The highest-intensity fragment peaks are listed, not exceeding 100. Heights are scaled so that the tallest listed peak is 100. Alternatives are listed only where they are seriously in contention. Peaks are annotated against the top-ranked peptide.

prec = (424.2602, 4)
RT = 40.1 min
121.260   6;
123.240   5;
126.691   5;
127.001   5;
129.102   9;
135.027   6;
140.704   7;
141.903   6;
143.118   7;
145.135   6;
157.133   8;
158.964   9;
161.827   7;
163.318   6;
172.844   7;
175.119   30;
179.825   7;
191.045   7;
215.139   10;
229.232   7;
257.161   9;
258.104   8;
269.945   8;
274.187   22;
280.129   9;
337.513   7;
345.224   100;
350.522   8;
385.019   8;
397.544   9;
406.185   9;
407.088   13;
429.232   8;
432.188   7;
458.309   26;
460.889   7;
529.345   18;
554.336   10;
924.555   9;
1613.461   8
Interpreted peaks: y1 at 175.119, y2-NH3 at 257.161, y2 at 274.187, y3 at 345.224, y4 at 458.309, y5 at 529.345
Best candidate: LPKDVKIEIEAIAVR - probable, 85%; or something else - outside chance, 15%
Chemical formula: C77H136N20O22 | Monoisotopic mass: 1693.0138 Da | Explained intensity: 44% | Bond coverage: 5 of 14 | Residues the ladder does not order: L1-E10

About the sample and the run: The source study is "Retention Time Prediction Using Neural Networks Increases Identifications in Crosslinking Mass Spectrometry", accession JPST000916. This one is from Escherichia coli. Conditions of this sample: material: Fanconi anaemia monoubiquitin ligase complex; extract: SCX fractionation; fraction: SCX 25 to 28. For digestion, trypsin was used. The measurements were made on Q Exactive.